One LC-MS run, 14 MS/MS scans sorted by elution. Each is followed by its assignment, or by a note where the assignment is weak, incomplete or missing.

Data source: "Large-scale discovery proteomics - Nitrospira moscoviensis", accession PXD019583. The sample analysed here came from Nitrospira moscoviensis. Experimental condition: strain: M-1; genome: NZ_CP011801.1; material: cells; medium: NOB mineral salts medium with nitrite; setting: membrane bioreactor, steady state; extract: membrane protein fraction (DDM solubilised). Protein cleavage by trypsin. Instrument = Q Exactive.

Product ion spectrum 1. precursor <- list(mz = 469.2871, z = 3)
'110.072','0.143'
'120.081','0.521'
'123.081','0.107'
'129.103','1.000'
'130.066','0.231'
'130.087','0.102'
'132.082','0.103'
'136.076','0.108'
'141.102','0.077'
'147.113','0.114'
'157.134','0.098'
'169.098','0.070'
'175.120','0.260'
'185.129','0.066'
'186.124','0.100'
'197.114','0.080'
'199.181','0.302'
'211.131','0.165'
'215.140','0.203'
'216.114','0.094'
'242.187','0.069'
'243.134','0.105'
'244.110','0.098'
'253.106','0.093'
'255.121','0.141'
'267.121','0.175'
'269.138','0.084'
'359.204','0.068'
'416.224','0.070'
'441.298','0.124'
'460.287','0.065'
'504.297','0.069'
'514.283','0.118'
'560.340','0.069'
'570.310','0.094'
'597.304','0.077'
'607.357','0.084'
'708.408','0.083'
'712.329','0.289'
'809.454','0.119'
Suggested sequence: LKEIITTFK(+57.02)QK
Estimated confidence: favoured, 75%
Fragment assignments:
ion	m/z
y1	147.113
y3	460.287
y4	607.357
y5	708.408
y6	809.454
b2	242.187
y1-H2O	129.103
y1-NH3	130.087
F immonium	120.081

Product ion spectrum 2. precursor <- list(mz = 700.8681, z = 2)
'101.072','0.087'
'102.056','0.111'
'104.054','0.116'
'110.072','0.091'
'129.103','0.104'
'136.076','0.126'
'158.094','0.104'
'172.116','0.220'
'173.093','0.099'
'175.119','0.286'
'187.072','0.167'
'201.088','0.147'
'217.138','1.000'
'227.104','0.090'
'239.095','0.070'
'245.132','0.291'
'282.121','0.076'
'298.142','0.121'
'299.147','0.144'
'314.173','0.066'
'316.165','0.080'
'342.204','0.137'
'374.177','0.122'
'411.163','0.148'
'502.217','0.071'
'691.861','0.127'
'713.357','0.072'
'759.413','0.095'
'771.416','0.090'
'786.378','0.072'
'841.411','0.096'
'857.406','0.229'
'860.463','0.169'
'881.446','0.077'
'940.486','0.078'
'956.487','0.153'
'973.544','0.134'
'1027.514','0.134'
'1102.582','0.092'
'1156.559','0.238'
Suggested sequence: (+27.99)-NRELTAQVQSAR
Estimated confidence: probable, 85%
Modified residues: formylation on the N-terminus
Calculated mass: 1399.7168 Da
Bonds covered: 8 of 11
Taxon: Nitrospira moscoviensis
Order taken from the database: N1-R2, Q9-A11
Fragment assignments:
ion	m/z
y1	175.119
y7	759.413
y8	860.463
y9	973.544
y10	1102.582
b2	299.147
b6	713.357
b7	841.411
b8	940.486
y1-NH3	158.094
y3-NH3	316.165
b2-NH3	282.121
b3-NH3	411.163
parent-H2O^2+	691.861
Q immonium	101.072
E immonium	102.056

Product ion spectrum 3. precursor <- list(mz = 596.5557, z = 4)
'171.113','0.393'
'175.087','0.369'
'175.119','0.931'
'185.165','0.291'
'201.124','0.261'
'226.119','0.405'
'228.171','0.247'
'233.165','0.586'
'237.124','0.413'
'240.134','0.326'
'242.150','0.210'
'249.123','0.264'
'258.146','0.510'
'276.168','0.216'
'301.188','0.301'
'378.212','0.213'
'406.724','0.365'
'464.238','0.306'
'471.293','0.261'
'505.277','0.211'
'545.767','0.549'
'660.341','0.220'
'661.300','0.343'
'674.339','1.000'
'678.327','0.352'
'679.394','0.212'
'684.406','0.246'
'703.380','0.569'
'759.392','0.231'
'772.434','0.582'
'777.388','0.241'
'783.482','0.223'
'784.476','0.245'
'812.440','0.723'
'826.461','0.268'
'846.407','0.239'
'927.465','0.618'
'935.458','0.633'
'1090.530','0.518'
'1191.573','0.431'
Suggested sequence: not identified

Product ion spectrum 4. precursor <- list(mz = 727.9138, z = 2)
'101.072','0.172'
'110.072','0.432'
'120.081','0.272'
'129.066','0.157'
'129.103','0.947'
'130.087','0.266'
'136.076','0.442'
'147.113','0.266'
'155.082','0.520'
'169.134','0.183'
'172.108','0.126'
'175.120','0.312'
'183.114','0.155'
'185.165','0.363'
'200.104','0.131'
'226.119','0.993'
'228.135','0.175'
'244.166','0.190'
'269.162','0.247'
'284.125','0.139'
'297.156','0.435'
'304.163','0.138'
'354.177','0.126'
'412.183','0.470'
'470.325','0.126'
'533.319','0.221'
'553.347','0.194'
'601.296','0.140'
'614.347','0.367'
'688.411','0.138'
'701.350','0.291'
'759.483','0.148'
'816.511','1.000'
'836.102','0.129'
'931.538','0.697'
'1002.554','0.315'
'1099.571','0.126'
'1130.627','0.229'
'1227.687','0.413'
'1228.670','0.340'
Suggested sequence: GAVPGAAN(+0.98)GLIMVRK
Estimated confidence: secure, 99%
Modified residues: deamidation on N8
Calculated mass: 1453.8075 Da
Bonds covered: 8 of 14
Taxon: Nitrospira moscoviensis
Order taken from the database: G1-A2, G5-A7, M12-R14
Fragment assignments:
ion	m/z
y1	147.113
y4	533.319
y6	759.483
y7	816.511
y8	931.538
y11	1130.627
y12	1227.687
y12^2+	614.347
b2	129.066
b3	228.135
y1-H2O	129.103
y1-NH3	130.087
a2	101.072
internal GAA	200.104
internal PGA	226.119
internal PGAA	297.156
internal PGAAN(+0.98)	412.183

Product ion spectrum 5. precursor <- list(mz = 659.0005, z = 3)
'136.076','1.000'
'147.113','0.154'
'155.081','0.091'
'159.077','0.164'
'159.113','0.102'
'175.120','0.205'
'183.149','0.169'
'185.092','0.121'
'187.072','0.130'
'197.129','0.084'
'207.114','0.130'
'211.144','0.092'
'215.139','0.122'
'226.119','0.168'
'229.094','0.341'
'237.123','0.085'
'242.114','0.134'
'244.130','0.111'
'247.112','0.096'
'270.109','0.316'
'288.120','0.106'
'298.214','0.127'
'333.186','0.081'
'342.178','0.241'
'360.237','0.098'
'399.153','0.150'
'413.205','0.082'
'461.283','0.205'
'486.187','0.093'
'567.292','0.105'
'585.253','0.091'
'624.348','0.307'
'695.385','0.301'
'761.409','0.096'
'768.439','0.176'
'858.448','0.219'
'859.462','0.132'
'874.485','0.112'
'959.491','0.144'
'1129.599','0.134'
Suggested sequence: (+27.99)-SATESVDKGLTYAYTGRK
Estimated confidence: probable, 85%
Modified residues: formylation on the N-terminus
Calculated mass: 1973.9694 Da
Bonds covered: 10 of 17
Taxon: Nitrospira moscoviensis
Order taken from the database: S1-A2, E4-K8, G9-L10, G16-R17
Fragment assignments:
ion	m/z
y1	147.113
y3	360.237
y4	461.283
y5	624.348
y6	695.385
y7	858.448
y8	959.491
y10	1129.599
b2	187.072
b3	288.120
b3-H2O	270.109
b4-H2O	399.153
b5-H2O	486.187
b6-H2O	585.253
a2	159.077
internal LT-H2O	197.129
internal LT	215.139
internal DK	244.130
Y immonium	136.076

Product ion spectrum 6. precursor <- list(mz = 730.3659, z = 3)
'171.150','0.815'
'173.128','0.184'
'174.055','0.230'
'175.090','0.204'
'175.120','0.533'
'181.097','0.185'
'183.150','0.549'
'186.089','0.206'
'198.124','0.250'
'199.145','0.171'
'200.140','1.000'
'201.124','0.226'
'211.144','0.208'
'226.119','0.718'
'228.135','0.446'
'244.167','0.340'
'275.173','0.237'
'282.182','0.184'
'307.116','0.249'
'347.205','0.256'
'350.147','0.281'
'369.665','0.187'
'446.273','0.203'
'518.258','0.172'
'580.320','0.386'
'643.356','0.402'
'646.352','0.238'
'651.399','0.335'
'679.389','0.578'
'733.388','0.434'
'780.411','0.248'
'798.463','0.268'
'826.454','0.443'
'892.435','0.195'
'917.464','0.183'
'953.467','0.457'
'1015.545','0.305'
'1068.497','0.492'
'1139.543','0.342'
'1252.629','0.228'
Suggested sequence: VVPQPDHYLAN(+0.98)GYSAEVATR at M+1
Estimated confidence: probable, 90%
Modified residues: deamidation on N11
Calculated mass: 2187.0596 Da
Bonds covered: 10 of 19
Taxon: Nitrospira moscoviensis
Order taken from the database: P3-Y8, G12-Y13, A15-E16, A18-T19
Fragment assignments:
ion	m/z
y1	175.120
y3	347.205
y4	446.273
y6	646.352
y7	733.388
y9	953.467
y10	1068.497
y11	1139.543
y12	1252.629
b2	199.145
a2	171.150
internal PDH	350.147

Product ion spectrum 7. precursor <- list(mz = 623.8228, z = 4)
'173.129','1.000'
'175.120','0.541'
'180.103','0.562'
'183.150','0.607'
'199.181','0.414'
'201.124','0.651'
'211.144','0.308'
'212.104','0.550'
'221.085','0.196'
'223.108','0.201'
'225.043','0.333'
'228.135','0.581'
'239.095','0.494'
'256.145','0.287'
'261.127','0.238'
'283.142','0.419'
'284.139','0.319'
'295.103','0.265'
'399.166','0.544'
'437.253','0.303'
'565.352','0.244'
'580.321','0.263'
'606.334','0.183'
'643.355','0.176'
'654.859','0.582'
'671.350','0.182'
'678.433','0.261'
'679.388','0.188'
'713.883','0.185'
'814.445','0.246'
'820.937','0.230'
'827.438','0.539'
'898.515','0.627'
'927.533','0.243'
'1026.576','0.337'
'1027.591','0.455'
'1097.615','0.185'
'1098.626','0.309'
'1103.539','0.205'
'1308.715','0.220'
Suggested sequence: LM(+15.99)KPNANPWDPNAQGYLKYVR at M+1
Estimated confidence: secure, 98%
Modified residues: oxidation on M2
Calculated mass: 2490.2478 Da
Bonds covered: 10 of 20
Taxon: Nitrospira moscoviensis
Order taken from the database: L1-M2, K3-D10, G15-Y16, Y19-V20
Fragment assignments:
ion	m/z
y1	175.120
y3	437.253
y4	565.352
y5	678.433
y7	898.515
y8	1026.576
y9	1097.615
y10^2+	606.334
y11	1308.715
y11^2+	654.859
b2	261.127
internal PNA	283.142
internal PWD	399.166
y9 isotope	1098.626

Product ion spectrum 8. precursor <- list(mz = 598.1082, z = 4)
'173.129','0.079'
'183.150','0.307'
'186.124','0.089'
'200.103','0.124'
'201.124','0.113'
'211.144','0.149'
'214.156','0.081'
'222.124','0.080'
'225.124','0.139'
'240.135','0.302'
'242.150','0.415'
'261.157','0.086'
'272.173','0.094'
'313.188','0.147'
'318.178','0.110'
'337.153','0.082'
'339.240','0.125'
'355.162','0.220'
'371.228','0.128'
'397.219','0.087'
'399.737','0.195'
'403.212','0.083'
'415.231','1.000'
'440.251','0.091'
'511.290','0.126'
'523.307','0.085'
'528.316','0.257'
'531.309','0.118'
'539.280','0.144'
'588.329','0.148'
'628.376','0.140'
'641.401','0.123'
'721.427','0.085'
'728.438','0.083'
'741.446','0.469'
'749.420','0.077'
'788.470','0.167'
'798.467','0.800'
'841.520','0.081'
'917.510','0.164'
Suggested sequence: IQLAQPIKELGTVTVPIK(+57.02)MPR
Estimated confidence: outside chance, 30%
Fragment assignments:
ion	m/z
y2	272.173
y3	403.212
y4	588.329
y6	798.467
y6^2+	399.737
y13^2+	749.420
b2	242.150
b2-NH3	225.124
a2	214.156
internal QLA	313.188
internal PIK	339.240
internal IKE	371.228

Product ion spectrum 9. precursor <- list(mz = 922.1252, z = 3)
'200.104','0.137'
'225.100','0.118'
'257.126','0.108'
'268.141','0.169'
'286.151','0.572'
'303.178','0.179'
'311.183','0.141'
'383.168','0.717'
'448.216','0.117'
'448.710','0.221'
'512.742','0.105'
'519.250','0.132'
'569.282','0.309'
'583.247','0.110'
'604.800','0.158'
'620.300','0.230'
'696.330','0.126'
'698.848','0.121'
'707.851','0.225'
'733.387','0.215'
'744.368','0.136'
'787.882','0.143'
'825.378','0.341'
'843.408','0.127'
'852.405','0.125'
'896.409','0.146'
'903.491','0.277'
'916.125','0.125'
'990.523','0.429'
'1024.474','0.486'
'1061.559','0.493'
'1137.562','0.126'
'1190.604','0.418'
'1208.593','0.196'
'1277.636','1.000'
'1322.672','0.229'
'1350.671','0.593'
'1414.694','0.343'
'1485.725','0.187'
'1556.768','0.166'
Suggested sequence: none found

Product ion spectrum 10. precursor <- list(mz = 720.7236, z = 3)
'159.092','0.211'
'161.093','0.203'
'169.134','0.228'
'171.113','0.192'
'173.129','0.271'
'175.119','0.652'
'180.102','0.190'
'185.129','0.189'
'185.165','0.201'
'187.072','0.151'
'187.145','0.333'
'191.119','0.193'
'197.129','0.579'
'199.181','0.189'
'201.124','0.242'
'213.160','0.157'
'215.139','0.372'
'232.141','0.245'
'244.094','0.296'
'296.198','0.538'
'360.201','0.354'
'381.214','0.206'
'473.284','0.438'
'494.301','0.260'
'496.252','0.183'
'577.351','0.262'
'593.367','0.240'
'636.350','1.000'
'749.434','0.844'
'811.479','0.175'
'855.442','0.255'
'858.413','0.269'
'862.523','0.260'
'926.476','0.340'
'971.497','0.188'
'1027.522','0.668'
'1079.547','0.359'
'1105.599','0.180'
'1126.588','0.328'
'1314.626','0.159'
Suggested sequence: FAPPSVLVNEGGEILYIQGR at M+1
Estimated confidence: probable, 90%
Modified residues: none
Calculated mass: 2158.1423 Da
Bonds covered: 9 of 19
Taxon: Nitrospira moscoviensis
Order taken from the database: F1-V8, N9-E10, G11-E13
Fragment assignments:
ion	m/z
y1	175.119
y2	232.141
y3	360.201
y4	473.284
y5	636.350
y6	749.434
y7	862.523
y10	1105.599
b8	811.479
a2	191.119
internal EGG	244.094
internal PPSV	381.214
internal PPSVL	494.301
internal PPSVLV	593.367

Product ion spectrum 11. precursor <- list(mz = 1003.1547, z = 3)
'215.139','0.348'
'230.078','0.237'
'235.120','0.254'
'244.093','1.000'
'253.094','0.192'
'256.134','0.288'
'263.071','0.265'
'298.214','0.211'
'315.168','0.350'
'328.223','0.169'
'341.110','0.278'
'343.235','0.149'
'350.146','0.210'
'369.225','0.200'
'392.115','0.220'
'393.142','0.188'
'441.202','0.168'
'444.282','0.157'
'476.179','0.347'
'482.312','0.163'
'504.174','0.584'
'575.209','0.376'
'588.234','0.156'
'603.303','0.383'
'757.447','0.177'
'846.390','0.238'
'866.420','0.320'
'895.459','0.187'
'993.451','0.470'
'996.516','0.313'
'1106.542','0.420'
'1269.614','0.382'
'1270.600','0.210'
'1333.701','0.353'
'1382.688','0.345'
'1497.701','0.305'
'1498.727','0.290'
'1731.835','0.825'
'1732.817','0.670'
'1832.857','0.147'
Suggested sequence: GADVM(+15.99)DEITILTPHDLYLFNEGSHFR at M+1
Estimated confidence: probable, 90%
Modified residues: oxidation on M5
Calculated mass: 3005.4229 Da
Bonds covered: 8 of 25
Taxon: Nitrospira moscoviensis
Order taken from the database: G1-D3, V4-T12, P13-D15, N20-E21, G22-R26
Fragment assignments:
ion	m/z
y5	603.303
y7	846.390
y8	993.451
y9	1106.542
y10	1269.614
y11	1382.688
y14	1731.835
y14^2+	866.420
b3	244.093
internal ITI	328.223
internal PHD	350.146
internal M(+15.99)DE	392.115

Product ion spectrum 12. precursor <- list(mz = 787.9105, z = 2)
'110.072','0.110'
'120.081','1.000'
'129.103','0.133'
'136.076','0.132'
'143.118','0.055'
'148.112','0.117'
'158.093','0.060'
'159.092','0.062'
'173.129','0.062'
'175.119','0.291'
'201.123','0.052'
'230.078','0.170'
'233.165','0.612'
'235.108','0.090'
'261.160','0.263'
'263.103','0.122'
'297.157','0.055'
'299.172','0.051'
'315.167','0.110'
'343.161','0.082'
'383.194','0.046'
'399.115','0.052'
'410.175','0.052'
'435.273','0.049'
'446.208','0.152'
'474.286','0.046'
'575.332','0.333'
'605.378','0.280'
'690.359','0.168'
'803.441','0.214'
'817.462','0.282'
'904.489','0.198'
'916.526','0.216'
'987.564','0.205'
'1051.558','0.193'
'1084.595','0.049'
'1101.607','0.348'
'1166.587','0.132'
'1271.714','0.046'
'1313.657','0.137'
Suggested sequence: MN(+0.98)GGINALLDTWIR
Estimated confidence: probable, 85%
Also possible: MNGGINALLDTWIR at M+1 (outside chance, 10%)
Modified residues: deamidation on N2
Calculated mass: 1573.7923 Da
Bonds covered: 9 of 13
Order taken from the database: M1-G3, G4-I5, W12-I13
Fragment assignments (first sequence):
ion	m/z
y1	175.119
y3	474.286
y4	575.332
y5	690.359
y6	803.441
y7	916.526
y8	987.564
y9	1101.607
y11	1271.714
y1-NH3	158.093
internal N(+0.98)GG	230.078
internal INA	299.172
internal N(+0.98)GGI	343.161
W immonium	159.092

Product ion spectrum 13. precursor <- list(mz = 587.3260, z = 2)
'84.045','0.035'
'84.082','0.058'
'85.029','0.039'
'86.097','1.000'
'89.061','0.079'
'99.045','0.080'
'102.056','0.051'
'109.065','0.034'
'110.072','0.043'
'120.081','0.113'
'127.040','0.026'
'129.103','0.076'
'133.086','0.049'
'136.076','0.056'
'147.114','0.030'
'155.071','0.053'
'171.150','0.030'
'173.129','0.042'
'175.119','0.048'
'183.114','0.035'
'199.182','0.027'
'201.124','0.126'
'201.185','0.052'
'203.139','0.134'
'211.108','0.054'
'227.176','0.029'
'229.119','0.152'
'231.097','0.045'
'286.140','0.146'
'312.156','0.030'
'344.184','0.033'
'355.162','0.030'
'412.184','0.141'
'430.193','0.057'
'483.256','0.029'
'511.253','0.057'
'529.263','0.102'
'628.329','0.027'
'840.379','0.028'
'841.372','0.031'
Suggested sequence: unassigned

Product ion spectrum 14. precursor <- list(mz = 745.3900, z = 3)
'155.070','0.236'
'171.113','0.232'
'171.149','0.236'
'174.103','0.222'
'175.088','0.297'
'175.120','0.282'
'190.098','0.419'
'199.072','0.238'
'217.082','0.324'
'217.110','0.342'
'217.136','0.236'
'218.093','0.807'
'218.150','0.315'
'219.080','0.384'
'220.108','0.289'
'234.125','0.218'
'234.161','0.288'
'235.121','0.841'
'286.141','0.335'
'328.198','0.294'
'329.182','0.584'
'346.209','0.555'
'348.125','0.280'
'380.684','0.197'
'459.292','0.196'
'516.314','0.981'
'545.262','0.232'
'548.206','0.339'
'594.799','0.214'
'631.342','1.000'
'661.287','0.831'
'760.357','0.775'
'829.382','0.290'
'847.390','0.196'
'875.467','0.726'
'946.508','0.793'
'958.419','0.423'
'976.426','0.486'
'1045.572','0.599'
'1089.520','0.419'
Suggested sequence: M(+15.99)AEAELVSELVVAMLDGLQAK at M+1
Estimated confidence: secure, 99%
Modified residues: oxidation on M1
Calculated mass: 2232.1382 Da
Bonds covered: 16 of 20
Taxon: Nitrospira moscoviensis
Order taken from the database: M1-A2, A4-E5, M14-L15, A20-K21
Fragment assignments:
ion	m/z
y2	218.150
y3	346.209
y4	459.292
y5	516.314
y6	631.342
y8	875.467
y9	946.508
y10	1045.572
b2	219.080
b3	348.125
b5	548.206
b6	661.287
b7	760.357
b8	847.390
b9	976.426
b10	1089.520
y3-H2O	328.198
y3-NH3	329.182
b8-H2O	829.382
b9-H2O	958.419
internal VA	171.113
internal SE-H2O	199.072
internal SE	217.082
internal LDG	286.141